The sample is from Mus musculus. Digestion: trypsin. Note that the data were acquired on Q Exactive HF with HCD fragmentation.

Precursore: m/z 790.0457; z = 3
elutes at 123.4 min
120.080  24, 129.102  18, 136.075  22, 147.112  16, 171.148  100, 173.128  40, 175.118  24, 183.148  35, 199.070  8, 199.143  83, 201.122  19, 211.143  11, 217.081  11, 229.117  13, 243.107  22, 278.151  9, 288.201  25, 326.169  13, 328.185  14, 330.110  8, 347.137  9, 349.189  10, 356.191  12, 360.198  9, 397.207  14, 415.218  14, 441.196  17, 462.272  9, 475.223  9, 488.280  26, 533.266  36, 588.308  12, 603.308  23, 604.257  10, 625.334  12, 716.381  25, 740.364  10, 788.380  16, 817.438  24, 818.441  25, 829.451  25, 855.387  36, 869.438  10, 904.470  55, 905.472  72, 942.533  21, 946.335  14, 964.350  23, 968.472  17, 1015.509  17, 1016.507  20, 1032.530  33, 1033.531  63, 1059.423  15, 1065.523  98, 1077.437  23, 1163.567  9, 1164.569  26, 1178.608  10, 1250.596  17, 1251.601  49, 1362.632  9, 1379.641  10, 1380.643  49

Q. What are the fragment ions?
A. 147.112: y1, 278.151: y2, 349.189: y3, 462.272: y4, 625.334: y5, 740.364: y6, 855.387: y7, 968.472: y8, 1065.523: y9, 533.266: y9++, 1178.608: y10, 201.122: b2, 964.350: b9, 1077.437: b10, 129.102: y1-H2O, 946.335: b9-H2O, 1059.423: b10-H2O, 173.128: a2, 326.169: PID internal, 441.196: PIDD internal, 604.257: PIDDY internal, 136.075: immonium Y

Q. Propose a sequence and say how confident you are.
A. SLGDMSDEELLLPIDDYLAMK
Estimated probability: 0.99
Looks chimeric with: VVESMQSTLDAEIR, charge 2, m/z 789.39; its peaks: 175.118: y1, 199.143: b2, 288.201: y2, 328.185: b3, 415.218: b4, 488.280: y4, 603.308: y5, 817.438: y7, 904.470: y8, 1032.530: y9, 1163.567: y10, 1250.596: y11, 1379.641: y12